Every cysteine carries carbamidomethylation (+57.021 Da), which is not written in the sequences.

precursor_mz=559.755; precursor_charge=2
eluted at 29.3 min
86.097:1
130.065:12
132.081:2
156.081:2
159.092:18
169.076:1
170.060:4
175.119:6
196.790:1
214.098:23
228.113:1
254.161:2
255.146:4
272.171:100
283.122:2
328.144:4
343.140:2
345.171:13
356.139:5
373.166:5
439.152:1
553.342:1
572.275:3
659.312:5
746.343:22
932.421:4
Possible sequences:
  WWSSGAGDPR (99%)
Mods: none
Bonds covered: 6 of 9
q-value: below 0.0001
Species: Sordaria macrospora
Stretches of unproven order: G5-D8
Marked peaks: 175.119 y1; 272.171 y2; 572.275 y6; 659.312 y7; 746.343 y8; 932.421 y9; 373.166 b2; 254.161 y2-H2O; 255.146 y2-NH3; 345.171 a2; 159.092 imm(W)

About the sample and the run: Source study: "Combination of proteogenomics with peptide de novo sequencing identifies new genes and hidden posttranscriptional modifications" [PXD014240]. Derived from Sordaria macrospora. Sample conditions: strain: R19027 (wild type); genotype: wild type; genome: PRJNA391581; material: mycelium; time: 7 days; medium: BMM liquid medium; method: trypsin digestion, pH 8. Digestion enzyme: trypsin.